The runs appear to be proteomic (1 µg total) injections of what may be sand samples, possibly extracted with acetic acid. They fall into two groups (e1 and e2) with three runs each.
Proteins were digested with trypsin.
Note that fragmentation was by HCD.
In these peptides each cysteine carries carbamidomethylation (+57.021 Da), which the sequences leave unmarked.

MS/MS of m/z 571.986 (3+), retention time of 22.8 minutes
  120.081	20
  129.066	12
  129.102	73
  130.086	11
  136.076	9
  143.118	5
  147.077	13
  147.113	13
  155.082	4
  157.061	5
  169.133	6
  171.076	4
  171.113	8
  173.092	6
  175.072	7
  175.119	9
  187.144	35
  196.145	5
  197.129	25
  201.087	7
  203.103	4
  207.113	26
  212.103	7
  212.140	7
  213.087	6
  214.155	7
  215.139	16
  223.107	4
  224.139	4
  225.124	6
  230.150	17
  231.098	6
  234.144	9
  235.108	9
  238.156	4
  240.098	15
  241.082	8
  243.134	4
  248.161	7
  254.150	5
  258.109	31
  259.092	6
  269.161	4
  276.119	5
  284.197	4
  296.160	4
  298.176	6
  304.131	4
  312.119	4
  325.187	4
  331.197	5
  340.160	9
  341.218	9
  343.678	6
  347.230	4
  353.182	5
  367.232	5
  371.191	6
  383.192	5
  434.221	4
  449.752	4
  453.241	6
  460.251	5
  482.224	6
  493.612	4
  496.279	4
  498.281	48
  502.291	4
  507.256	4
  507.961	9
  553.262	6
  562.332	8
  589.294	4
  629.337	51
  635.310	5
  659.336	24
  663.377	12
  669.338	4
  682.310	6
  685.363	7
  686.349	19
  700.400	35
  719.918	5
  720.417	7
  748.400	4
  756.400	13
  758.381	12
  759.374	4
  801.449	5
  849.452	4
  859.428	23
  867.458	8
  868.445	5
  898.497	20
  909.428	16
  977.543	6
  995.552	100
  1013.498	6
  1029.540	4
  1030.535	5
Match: SSTITTKPPTPNQITK
Probability: 99%
Runners-up: n/a
Modified residues: none; Molecular formula: C74H128N20O26; Share of listed intensity explained: 42%; Cleavages seen: 10 of 15; Peptide ends: one end was not made by the enzyme
Fragment assignments: y9 (995.552); y1-H2O (129.102); y9^2+ (498.281); y6 (700.400); b3-H2O (258.109); y8 (898.497); y2-H2O (230.150); y1 (147.113); a2 (147.077); y12^2+ (663.377); y1-NH3 (130.086); PNQ internal (340.160); y10^2+ (562.332); b2 (175.072); y2 (248.161); y13^2+ isotope (720.417); b4-H2O (371.191); y9-H2O (977.543); b3 (276.119); y13^2+ (719.918); y7 (801.449); TTK internal (331.197); b2-H2O (157.061); y8^2+ (449.752); PPT internal (296.160); PPTPN internal (507.256)